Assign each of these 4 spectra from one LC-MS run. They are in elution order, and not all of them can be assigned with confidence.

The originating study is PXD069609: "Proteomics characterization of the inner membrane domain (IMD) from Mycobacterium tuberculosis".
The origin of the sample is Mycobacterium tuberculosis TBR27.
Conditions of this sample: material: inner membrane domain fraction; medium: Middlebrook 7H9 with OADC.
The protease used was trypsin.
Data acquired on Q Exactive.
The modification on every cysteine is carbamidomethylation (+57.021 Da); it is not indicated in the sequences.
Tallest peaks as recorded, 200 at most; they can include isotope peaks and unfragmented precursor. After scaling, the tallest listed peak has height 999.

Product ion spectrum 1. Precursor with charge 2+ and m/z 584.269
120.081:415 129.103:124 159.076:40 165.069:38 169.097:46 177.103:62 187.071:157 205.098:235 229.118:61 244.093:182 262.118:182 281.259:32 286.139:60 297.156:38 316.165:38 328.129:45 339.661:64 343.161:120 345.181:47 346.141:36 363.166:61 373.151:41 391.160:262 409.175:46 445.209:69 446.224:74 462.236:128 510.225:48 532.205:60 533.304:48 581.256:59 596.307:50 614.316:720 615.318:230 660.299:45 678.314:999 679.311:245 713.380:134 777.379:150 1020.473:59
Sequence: FGGEVPATM(ox)DK
Assignment confidence: near certain, 99%
Molecular formula: C50H78N12O18S
From protein: Endonuclease III (nth, P9WQ11)
Location: 111-121
Peak annotations: 409.175 -> y3, 510.225 -> y4, 581.256 -> y5, 678.314 -> y6, 339.661 -> y6^2, 777.379 -> y7, 1020.473 -> y10, 205.098 -> b2, 262.118 -> b3, 391.160 -> b4, 129.103 -> y1-H2O, 345.181 -> y3-CH4SO, 446.224 -> y4-CH4SO, 614.316 -> y6-CH4SO, 660.299 -> y6-H2O, 713.380 -> y7-CH4SO, 445.209 -> y8-NH3^2, 373.151 -> b4-H2O, 177.103 -> a2, 363.166 -> a4, 159.076 -> internal GE-CO, 169.097 -> internal PA, 187.071 -> internal GE, 229.118 -> internal EV, 244.093 -> internal GGE, 286.139 -> internal GEV, 343.161 -> internal GGEV, 532.205 -> internal PATM(ox)D, 120.081 -> imm. F, 615.318 -> y6-CH4SO M+1, 679.311 -> y6 M+1

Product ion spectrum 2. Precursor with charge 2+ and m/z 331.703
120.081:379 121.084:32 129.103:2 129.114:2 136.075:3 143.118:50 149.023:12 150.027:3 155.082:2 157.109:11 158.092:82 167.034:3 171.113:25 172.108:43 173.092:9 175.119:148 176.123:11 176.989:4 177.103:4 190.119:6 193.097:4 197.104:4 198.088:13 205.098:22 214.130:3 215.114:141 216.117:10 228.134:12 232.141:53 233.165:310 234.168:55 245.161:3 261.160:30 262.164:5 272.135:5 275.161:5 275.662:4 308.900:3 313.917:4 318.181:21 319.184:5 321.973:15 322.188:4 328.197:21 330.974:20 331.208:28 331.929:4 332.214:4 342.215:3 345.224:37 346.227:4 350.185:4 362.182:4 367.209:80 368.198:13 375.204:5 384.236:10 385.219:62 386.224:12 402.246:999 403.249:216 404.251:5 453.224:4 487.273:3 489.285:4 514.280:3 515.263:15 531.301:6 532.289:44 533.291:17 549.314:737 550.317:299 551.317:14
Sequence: no peptide assigned

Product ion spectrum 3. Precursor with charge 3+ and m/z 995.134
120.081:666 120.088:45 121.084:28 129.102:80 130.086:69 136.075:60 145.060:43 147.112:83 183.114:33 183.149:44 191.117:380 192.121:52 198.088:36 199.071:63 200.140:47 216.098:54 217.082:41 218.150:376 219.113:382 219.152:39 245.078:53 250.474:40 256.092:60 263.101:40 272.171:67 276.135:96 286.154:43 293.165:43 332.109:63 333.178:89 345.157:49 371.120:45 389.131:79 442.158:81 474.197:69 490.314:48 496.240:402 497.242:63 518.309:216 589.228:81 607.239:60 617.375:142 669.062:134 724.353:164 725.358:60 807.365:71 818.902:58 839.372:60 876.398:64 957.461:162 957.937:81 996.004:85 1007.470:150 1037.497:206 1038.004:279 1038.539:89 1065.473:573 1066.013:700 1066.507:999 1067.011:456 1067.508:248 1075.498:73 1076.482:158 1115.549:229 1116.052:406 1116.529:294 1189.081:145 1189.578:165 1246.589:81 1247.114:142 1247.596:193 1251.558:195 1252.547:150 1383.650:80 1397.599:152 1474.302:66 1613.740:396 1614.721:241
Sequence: FAGSEDFVGPIIHPQHWPEDLDYDAK
Assignment confidence: near certain, 99%
Molecular formula: C138H191N33O42
From protein: FAD-containing monooxygenase EthA (ethA, P9WNF9)
Location: 151-176
Peak annotations: 147.112 -> y1, 218.150 -> y2, 333.178 -> y3, 496.240 -> y4, 724.353 -> y6, 839.372 -> y7, 1065.473 -> y9, 1251.558 -> y10, 1613.740 -> y13, 807.365 -> y13^2, 1037.497 -> y17^2, 1066.013 -> y18^2, 1115.549 -> y19^2, 1189.081 -> y20^2, 1246.589 -> y21^2, 219.113 -> b2, 276.135 -> b3, 607.239 -> b6, 1383.650 -> b24^2, 129.102 -> y1-H2O, 130.086 -> y1-NH3, 200.140 -> y2-H2O, 345.157 -> b4-H2O, 474.197 -> b5-H2O, 589.228 -> b6-H2O, 191.117 -> a2, 145.060 -> internal GS, 198.088 -> internal AGS-H2O, 199.071 -> internal SE-H2O, 216.098 -> internal AGS, 217.082 -> internal SE, 245.078 -> internal ED, 263.101 -> internal DF, 332.109 -> internal SED, 389.131 -> internal GSED, 120.081 -> imm. F, 136.075 -> imm. Y, 121.084 -> imm. F M+1, 192.121 -> a2 M+1, 219.152 -> y2 M+1, 497.242 -> y4 M+1, 725.358 -> y6 M+1, 1038.004 -> y17^2 M+1, 1066.507 -> y18^2 M+1, 1067.011 -> y18^2 M+2, 1067.508 -> y18^2 M+3, 1116.052 -> y19^2 M+1, 1189.578 -> y20^2 M+1, 1252.547 -> y10 M+1, 1614.721 -> y13 M+1

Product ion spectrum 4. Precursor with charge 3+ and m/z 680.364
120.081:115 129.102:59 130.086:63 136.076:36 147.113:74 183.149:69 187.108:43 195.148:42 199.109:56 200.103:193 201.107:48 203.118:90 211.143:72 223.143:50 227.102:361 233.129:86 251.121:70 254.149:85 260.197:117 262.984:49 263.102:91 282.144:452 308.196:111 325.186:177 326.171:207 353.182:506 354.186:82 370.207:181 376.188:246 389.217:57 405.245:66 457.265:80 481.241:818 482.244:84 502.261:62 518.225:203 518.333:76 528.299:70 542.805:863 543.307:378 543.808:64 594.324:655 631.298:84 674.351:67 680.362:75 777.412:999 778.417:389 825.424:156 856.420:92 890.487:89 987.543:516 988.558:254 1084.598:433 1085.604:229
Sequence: (pyro)-QGIAQLFDVPPLPYQELK
Assignment confidence: near certain, 99%
Molecular formula: C97H147N21O27
From protein: ATPase BagA (bagA, P9WKX5)
Location: 61-78
Peak annotations: 147.113 -> y1, 260.197 -> y2, 777.412 -> y6, 987.543 -> y8, 1084.598 -> y9, 542.805 -> y9^2, 282.144 -> b3, 353.182 -> b4, 481.241 -> b5, 594.324 -> b6, 856.420 -> b8, 129.102 -> y1-H2O, 130.086 -> y1-NH3, 254.149 -> a3, 325.186 -> a4, 680.362 -> precursor^3, 183.149 -> internal PL-CO, 200.103 -> internal AQ, 211.143 -> internal PL, 263.102 -> internal FD, 308.196 -> internal PPL, 370.207 -> internal GIAQ, 376.188 -> internal LFD, 389.217 -> internal QLF, 405.245 -> internal PPLP, 502.261 -> internal LPYQ, 518.225 -> internal PYQE, 120.081 -> imm. F, 136.076 -> imm. Y, 201.107 -> internal AQ M+1, 354.186 -> b4 M+1, 482.244 -> b5 M+1, 543.307 -> y9^2 M+1, 543.808 -> y9^2 M+2, 778.417 -> y6 M+1, 988.558 -> y8 M+1, 1085.604 -> y9 M+1